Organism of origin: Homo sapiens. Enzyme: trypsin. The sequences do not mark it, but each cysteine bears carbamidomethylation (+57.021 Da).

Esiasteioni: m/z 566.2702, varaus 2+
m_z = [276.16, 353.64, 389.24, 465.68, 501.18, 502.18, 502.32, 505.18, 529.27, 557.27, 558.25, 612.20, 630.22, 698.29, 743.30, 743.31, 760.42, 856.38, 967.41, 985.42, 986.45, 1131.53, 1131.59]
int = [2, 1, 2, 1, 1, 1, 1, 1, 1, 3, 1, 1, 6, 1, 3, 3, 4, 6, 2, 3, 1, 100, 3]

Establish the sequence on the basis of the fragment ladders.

From precursor m/z 566.2702 and charge 2+, the neutral mass comes to 1130.526 Da.

y ladder as read from the C-terminus, with water plus a proton (19.018) as the base:
y2 276.16: +257.14 = a gap that may be E + K, or R + T (this step gives no order)
y3 389.24: +113.08 = L/I
y4 502.32: +113.08 = L/I
y6 760.42: +258.10 = perhaps E + E
Subtract the last y ion from the whole peptide (MH+): 371.11 = an unread stretch

b series, reading in from the N-terminus, initial value a proton (1.007):
b? 501.18: +500.17 = an unread stretch
b? 630.22: +129.04 = E
b? 743.30: +113.08 = L/I
b? 856.38: +113.08 = L/I
b? 985.42: +129.04 = E
Mass difference, last b ion to MH+ minus H2O: 128.10 = K

Between the cleavages of b 501.18 and y 760.42, by the precursor mass: 129.06 = E

These steps get as far as [371.11 Da]EELLEK, leaving the gaps open. Each L may be isoleucine.

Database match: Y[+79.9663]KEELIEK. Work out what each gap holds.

The gap of 371.11 is Y[+79.9663]K, calculated 371.125.
Total: 1130.526 Da calculated, 1130.526 Da from the precursor.

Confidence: very high, 99%
Marked peaks: 276.16 y2 +EK, 389.24 y3 +I, 502.32 y4 +L, 760.42 y6 +EE, 501.18 b3 +Y[+79.9663]KE, 630.22 b4 +E, 743.30 b5 +L, 856.38 b6 +I, 985.42 b7 +E, 612.20 b4-H2O, 967.41 b7-H2O, 557.27 prec-H2O^2+, 1131.53 prec